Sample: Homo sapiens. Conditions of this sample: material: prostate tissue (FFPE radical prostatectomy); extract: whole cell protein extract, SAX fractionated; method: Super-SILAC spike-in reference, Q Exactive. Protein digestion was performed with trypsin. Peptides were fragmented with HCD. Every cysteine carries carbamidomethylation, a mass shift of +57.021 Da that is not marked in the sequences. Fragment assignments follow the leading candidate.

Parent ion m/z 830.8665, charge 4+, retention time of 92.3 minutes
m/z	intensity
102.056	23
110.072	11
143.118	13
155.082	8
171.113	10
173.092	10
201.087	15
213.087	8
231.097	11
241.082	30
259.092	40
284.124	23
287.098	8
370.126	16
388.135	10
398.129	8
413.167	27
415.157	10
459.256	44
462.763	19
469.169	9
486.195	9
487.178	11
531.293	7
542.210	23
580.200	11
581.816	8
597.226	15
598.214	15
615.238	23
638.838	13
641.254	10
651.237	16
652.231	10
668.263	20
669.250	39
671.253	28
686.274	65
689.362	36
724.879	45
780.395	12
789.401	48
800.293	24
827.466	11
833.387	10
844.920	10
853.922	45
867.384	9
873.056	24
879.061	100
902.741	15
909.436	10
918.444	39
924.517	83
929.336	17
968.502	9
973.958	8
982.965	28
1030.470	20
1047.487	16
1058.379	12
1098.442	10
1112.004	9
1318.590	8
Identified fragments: Imm-E (102.056); Imm-H (110.072); internal PG (155.082); a_2 (173.092); b_2 (201.087); internal EE-CO (231.097); internal EE-H2O (241.082); internal EE (259.092); internal PGE (284.124); internal GN[Deamidated]N (287.098); internal EEE-H2O (370.126); internal EEE (388.135); internal PGEE (413.167); internal GN[Deamidated]NQ (415.157); y_4 (459.256); y_9 2+ (462.763); b_5-H2O (469.169); b_5 (487.178); y_10 2+ (531.293); internal PGEEE (542.210); y_11 2+ (581.816); b_6-H2O (597.226); b_6-NH3 (598.214); b_6 (615.238); y_12 2+ (638.838); b_7-H2O (668.263); b_7-NH3 (669.250); internal PGEEEE (671.253); b_7 (686.274); y_13 2+ (689.362); y_14 2+ (724.879); y_15-H2O 2+ (780.395); y_15 2+ (789.401); y_8 (827.466); y_16-H2O 2+ (844.920); y_16 2+ (853.922); y_24 3+ (879.061); y_25 3+ (902.741); y_17-H2O 2+ (909.436); y_17 2+ (918.444); y_9 (924.517); y_18-H2O 2+ (973.958); y_18 2+ (982.965); y_19 2+ (1047.487); b_11 (1098.442); y_20 2+ (1112.004)
Sequence: AEGN[Deamidated]NQAPGEEEEEEEEATNTHPPASLPSQK
Confidence: 40%
Alternative assignments: AEGNN[Deamidated]QAPGEEEEEEEEATNTHPPASLPSQK (35%); AEGNNQ[Deamidated]APGEEEEEEEEATNTHPPASLPSQK (25%)
Too few site-determining ions to place the modification firmly.
Protein: Chromogranin-A (CHGA, P10645)
Position in protein: 163-193
Species: Homo sapiens
Neutral mass: 3319.437 Da